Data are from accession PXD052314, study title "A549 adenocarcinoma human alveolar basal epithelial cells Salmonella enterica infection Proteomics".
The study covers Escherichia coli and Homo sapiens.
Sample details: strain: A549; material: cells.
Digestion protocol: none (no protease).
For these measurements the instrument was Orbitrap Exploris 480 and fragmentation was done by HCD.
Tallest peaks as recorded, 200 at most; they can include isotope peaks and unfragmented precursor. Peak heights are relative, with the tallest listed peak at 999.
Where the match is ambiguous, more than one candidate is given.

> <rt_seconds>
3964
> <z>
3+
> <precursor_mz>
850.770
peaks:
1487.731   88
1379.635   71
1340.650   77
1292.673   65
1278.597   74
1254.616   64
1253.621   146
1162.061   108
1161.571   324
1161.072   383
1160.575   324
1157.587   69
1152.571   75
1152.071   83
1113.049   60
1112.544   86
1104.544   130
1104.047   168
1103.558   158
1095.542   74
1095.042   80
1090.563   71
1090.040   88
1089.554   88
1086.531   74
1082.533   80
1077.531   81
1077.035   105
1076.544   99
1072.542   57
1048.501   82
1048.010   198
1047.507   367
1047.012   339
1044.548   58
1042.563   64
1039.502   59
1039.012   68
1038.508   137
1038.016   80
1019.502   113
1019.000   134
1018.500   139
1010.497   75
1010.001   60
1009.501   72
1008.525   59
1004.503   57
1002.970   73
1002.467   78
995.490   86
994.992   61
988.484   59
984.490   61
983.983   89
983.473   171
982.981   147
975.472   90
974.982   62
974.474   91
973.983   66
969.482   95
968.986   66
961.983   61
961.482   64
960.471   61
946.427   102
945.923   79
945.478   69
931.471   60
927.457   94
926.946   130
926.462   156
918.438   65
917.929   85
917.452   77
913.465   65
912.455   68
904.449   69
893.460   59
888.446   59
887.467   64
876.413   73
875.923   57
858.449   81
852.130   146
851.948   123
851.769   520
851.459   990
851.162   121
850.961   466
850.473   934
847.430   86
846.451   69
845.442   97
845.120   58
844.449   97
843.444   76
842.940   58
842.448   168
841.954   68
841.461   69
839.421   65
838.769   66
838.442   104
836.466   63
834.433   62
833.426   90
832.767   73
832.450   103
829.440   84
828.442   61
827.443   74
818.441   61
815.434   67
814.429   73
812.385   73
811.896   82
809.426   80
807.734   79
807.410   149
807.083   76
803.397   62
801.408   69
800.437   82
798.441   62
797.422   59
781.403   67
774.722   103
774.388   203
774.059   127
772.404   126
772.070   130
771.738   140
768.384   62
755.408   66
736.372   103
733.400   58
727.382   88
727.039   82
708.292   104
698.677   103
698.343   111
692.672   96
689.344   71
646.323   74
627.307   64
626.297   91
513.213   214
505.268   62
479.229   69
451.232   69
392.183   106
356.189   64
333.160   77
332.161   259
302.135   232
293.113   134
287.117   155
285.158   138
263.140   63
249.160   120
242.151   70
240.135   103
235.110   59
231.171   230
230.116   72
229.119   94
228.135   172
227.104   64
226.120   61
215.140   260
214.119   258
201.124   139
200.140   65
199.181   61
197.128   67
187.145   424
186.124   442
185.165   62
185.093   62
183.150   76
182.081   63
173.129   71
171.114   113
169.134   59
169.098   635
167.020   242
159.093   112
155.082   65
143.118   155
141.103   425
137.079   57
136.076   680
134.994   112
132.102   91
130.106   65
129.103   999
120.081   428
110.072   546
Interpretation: PAYFNDSQRQATKDAGTIAGLNVL
Match confidence: 0.99
Mods: none; Formula: C111H176N32O37; Protein match: Heat shock cognate 71 kDa protein (HSPA8, P11142); Protein positions: 147-170; Taxon: Homo sapiens; Precursor neutral mass: 2549.288 Da; Residues whose order the peaks leave open: P1-A2, N5-A11, K13-G16, T17-I18
Annotated peaks: 120.081 [F immonium] | 132.102 [y1] | 136.076 [Y immonium] | 137.079 [Y immonium isotope] | 141.103 [a2] | 169.098 [b2] | 230.116 [int AGT] | 231.171 [y2] | 242.151 [int IAG] | 285.158 [int GLN] | 332.161 [b3] | 451.232 [a4] | 479.229 [b4] | 875.923 [b16^2] | 917.929 [b17-NH3^2] | 918.438 [b17-NH3^2 isotope] | 973.983 [b18-H2O^2] | 974.474 [b18-NH3^2] | 974.982 [b18-NH3^2 isotope] | 982.981 [b18^2] | 1009.501 [b19-H2O^2] | 1010.001 [b19-H2O^2 isotope] | 1010.497 [b19-H2O^2 2nd isotope] | 1018.500 [b19^2] | 1019.000 [b19^2 isotope] | 1019.502 [b19^2 2nd isotope] | 1038.016 [b20-H2O^2] | 1038.508 [b20-NH3^2] | 1039.012 [b20-NH3^2 isotope] | 1047.012 [b20^2] | 1047.507 [b20^2 isotope] | 1048.010 [b20^2 2nd isotope] | 1095.042 [b21-NH3^2] | 1095.542 [b21-NH3^2 isotope] | 1103.558 [b21^2] | 1152.071 [b22-NH3^2] | 1152.571 [b22-NH3^2 isotope] | 1160.575 [b22^2] | 1161.072 [b22^2 isotope] | 1161.571 [b22^2 2nd isotope] | 1278.597 [b11] | 1379.635 [b12]